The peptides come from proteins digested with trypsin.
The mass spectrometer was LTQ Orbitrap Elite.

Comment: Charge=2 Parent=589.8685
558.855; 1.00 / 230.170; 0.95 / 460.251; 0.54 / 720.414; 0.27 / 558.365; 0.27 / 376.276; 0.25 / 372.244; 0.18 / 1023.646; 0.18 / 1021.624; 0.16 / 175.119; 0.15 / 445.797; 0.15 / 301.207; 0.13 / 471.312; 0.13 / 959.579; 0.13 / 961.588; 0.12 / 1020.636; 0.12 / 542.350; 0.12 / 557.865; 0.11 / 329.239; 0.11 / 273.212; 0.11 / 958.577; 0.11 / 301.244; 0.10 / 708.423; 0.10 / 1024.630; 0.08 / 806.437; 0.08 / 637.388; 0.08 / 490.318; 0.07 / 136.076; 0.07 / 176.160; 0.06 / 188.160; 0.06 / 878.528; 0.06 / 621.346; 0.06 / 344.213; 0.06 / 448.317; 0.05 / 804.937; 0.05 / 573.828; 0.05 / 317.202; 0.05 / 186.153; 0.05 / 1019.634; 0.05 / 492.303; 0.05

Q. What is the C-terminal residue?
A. Residue: lysine (K).

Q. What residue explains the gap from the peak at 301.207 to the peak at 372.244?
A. The two peaks differ by 71.037; this matches alanine (A), residue mass 71.037.

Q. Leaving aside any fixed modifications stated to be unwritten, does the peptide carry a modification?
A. Yes, it carries a TMT 6/10/11-plex tag on the N-terminus and a TMT 6/10/11-plex tag on K7.

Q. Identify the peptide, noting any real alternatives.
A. [TMT6plex]-AAVAFNK[TMT6plex]
Conf.: almost certain
Close rivals: none close

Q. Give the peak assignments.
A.
intact tag 230.17
a1 273.21
b1 301.21
b2 372.24
y1 376.28
b3 471.31
y2 490.32
b4 542.35
y3 637.39
y4 708.42
y6 878.53